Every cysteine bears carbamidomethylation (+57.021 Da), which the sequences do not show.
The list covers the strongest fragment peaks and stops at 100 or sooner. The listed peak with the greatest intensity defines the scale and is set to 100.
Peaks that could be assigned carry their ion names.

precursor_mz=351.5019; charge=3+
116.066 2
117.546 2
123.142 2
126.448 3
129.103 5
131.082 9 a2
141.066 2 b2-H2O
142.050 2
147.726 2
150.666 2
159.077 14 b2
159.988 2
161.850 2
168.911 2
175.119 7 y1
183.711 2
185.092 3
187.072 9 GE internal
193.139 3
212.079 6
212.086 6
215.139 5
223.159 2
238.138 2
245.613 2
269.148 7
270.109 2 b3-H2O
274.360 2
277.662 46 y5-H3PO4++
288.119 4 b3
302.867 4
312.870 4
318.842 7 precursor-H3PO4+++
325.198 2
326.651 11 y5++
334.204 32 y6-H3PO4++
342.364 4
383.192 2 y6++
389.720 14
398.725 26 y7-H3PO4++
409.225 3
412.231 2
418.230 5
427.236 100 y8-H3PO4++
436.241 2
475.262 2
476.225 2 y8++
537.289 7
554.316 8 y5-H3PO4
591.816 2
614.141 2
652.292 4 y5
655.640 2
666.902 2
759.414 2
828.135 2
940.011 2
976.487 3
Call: TGELPGS(ph)RR
Certainty: 99%
Alternatives: none in contention
Error: +2.6 ppm | Intensity explained: 69% | Protein match: PHD finger protein 24 (PHF24, Q9UPV7) | Residues: 37-45 | Order not fixed by the main ion series: P5-R8

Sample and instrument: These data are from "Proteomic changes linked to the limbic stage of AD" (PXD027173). Sample from Homo sapiens. Sample conditions: material: brain tissue, entorhinal cortex; clinical group: Alzheimer's disease (Braak stage III-IV); extract: Fe(III)-IMAC phosphopeptide enrichment. The proteins had been digested by trypsin. Instrument used: Q Exactive HF. Fragmentation used: HCD.